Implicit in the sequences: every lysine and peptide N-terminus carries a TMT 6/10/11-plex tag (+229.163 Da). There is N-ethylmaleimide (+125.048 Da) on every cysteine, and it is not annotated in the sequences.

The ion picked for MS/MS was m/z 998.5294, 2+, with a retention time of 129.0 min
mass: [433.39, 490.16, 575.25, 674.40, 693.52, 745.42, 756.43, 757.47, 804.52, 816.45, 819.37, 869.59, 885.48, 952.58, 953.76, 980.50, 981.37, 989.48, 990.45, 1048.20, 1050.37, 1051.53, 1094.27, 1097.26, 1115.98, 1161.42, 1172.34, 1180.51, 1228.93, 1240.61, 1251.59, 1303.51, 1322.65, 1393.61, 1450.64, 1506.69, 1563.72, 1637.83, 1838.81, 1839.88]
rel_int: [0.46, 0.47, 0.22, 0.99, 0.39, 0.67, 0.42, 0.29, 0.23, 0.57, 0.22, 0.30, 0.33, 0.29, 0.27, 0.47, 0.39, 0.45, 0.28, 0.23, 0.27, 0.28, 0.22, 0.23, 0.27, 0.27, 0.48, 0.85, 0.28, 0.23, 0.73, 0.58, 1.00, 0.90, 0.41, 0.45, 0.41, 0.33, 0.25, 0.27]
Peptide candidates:
* EMLAAACQMFLGK | 0.99
PTMs: only the fixed ones; Molecular formula: C83[13C]8H148N18[15N]2O23S3; Monoisotopic mass: 1995.0397 Da; Precursor error: +2.3 ppm; Matched intensity: 65%; Observed mass: 1995.044 Da; Order not fixed by the main ion series: G12-K13
Peak labels: y2 +GK 433.39, y4 +FL 693.52, y6 +QM 952.58, y7 +C 1180.51, y8 +A 1251.59, y9 +A 1322.65, y10 +A 1393.61, y11 +L 1506.69, y12 +M 1637.83, y12²⁺ 819.37, b2 +EM 490.16, b4 +LA 674.40, b5 +A 745.42, b6 +A 816.45, b8 +CQ 1172.34, b9 +M 1303.51, b10 +F 1450.64, b11 +L 1563.72, a3 575.25, p-H2O²⁺ 989.48

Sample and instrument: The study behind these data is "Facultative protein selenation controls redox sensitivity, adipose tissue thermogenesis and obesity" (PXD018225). The material is from Mus musculus. Proteolytic enzyme: trypsin. Peptides were fragmented with CID and the spectra were recorded on LTQ Orbitrap Velos. Fragment tolerance: 0.5 m/z.